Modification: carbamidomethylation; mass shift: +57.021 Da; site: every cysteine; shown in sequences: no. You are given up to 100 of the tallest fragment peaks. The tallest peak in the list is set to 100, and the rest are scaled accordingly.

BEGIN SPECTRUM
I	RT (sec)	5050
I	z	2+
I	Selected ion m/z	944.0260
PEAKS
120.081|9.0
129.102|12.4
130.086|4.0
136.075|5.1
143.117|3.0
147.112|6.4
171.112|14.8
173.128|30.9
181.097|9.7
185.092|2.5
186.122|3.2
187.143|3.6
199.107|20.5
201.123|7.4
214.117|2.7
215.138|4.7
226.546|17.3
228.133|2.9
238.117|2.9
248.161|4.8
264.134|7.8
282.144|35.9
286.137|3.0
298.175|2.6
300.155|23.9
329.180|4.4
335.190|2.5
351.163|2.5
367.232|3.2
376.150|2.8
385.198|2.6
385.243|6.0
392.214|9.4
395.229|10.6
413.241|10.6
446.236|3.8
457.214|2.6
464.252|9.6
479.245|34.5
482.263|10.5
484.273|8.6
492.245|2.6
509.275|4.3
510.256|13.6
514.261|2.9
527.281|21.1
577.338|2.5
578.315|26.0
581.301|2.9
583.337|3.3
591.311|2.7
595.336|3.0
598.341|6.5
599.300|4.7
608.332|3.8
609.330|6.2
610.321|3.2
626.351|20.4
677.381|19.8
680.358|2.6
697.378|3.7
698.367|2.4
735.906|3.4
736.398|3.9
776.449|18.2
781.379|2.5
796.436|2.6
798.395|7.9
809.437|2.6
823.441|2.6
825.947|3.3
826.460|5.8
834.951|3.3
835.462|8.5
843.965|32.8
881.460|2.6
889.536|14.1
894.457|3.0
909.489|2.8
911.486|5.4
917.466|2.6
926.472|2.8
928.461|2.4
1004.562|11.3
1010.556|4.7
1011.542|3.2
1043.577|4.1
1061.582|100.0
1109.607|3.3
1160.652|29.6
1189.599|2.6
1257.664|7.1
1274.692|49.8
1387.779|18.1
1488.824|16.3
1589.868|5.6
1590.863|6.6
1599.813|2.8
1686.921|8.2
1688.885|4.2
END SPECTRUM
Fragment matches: 129.10 (y1-H2O); 130.09 (y1-NH3); 147.11 (y1); 171.11 (int. PT-CO); 173.13 (a2); 181.10 (int. PT-H2O); 186.12 (int. NV-CO); 187.14 (int. TL-CO); 199.11 (int. PT); 201.12 (b2); 214.12 (int. NV); 215.14 (int. TL); 228.13 (int. LN); 248.16 (y2); 282.14 (int. PTT-H2O); 286.14 (int. GDI); 298.18 (b3); 300.16 (int. PTT); 329.18 (int. TLN); 335.19 (y3); 385.24 (int. VVVS); 392.21 (y4); 413.24 (int. IPTT); 479.25 (y5); 482.26 (b5-H2O); 527.28 (int. PTTLN); 578.32 (y6); 626.35 (int. PTTLNV); 677.38 (y7); 735.91 (y15-H2O++); 736.40 (y15-NH3++); 776.45 (y8); 809.44 (b8-NH3); 826.46 (b8); 835.46 (y17-NH3++); 843.97 (y17++); 889.54 (y9); 1004.56 (y10); 1043.58 (y11-H2O); 1061.58 (y11); 1160.65 (y12); 1257.66 (y13-NH3); 1274.69 (y13); 1387.78 (y14); 1488.82 (y15); 1589.87 (y16); 1590.86 (y16 M+1); 1686.92 (y17)
ID: SIPTTLNVGDIVVVSGSTK (0.99)
Chemical formula: C82H143N21O29
Calculated monoisotopic mass: 1886.0361 Da
Mass error: +0.7 ppm
Share of listed intensity explained: 75%
Bonds covered: 17 of 18
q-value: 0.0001
Taxon: Fervidobacterium pennivorans
Order not fixed by the main ion series: S1-I2

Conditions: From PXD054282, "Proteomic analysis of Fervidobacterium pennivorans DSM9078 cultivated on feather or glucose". The sample was taken from Fervidobacterium pennivorans DSM 9078. Experimental condition: strain: DSM 9078; genome: CP003260. enzyme=trypsin. These spectra were measured on Orbitrap Exploris 480.